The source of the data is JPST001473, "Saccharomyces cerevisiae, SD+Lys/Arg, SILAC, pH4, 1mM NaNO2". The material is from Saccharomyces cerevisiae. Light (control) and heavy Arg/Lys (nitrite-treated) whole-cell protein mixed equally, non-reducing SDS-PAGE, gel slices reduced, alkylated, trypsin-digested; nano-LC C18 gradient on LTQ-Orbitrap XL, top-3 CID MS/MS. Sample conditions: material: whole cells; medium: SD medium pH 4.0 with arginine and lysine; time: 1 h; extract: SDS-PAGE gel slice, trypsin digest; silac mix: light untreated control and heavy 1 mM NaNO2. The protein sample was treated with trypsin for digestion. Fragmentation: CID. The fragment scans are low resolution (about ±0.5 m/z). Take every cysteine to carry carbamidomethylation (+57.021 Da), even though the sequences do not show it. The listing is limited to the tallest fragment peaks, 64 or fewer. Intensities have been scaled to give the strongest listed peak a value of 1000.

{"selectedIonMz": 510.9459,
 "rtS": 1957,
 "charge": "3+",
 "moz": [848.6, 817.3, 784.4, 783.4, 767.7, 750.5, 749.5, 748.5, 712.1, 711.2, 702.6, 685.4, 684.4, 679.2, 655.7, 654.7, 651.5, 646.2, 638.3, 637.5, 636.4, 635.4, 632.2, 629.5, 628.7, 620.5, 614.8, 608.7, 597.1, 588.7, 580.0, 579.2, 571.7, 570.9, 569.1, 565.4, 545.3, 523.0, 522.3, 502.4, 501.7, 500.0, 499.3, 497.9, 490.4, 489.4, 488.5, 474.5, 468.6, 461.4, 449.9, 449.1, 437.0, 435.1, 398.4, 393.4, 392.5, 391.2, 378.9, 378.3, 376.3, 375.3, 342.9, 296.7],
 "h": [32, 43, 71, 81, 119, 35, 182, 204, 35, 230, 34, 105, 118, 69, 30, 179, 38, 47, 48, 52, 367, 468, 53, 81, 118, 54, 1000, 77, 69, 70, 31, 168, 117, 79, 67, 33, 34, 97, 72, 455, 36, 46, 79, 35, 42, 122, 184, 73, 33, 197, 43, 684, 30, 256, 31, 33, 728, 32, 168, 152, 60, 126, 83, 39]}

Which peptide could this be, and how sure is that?
FQDRHVIFLAER (0.99)

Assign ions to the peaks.
375.3 (y3); 391.2 (b3); 392.5 (b6 2+); 449.1 (b7 2+); 522.3 (b8 2+); 579.2 (b9 2+); 614.8 (b10 2+); 628.7 (y10 2+); 635.4 (y5); 684.4 (b5); 748.5 (y6); 783.4 (b6)

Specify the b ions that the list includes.
b3, b5, b6, b7, b8, b9 and b10.

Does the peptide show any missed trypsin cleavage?
1 altogether: after R4.